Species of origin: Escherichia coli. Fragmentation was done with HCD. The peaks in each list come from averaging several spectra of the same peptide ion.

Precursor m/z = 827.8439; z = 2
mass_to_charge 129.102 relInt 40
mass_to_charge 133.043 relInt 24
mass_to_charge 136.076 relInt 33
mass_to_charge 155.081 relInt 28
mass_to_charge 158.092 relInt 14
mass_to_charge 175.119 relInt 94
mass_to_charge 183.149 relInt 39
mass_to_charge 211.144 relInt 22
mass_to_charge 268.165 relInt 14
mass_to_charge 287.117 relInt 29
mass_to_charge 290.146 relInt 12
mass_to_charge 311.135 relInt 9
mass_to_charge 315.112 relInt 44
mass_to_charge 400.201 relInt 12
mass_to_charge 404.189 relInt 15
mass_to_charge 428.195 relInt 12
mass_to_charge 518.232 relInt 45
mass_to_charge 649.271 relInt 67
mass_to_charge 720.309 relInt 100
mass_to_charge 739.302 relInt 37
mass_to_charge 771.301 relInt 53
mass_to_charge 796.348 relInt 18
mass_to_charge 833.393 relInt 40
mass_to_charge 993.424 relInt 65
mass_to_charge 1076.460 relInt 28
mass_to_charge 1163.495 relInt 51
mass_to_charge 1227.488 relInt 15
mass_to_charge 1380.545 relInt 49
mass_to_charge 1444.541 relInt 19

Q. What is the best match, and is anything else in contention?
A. {"LPGC(cam)SM(ox)C(cam)LAMNNDR": "99%"}

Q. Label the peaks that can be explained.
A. 720.309 [y6]; 175.119 [y1]; 649.271 [y5]; 993.424 [y8]; 771.301 [y13²⁺]; 1163.495 [y10-CH4SO]; 1380.545 [y12-CH4SO]; 518.232 [y4]; 315.112 [internal-PGC(cam)]; 833.393 [y7]; 183.149 [a2]; 739.302 [y13-CH4SO²⁺]; 1076.460 [y9-CH4SO]; 155.081 [internal-PG]; 133.043 [immonium C(cam)]; 211.144 [b2]; 1444.541 [y12]; 404.189 [y3]; 1227.488 [y10]; 268.165 [b3]; 158.092 [y1-NH3]; 290.146 [y2]; 400.201 [a4]; 428.195 [b4]

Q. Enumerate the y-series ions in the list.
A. y1, y2, y3, y4, y5, y6, y7, y8, y10, y12 and y13.

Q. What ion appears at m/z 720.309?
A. m/z 720.309 represents y6, namely the last 6 residues (AMNNDR), charge 1+.

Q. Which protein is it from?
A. 3-isopropylmalate dehydratase large subunit (leuC, P0A6A6), residues 404 to 417.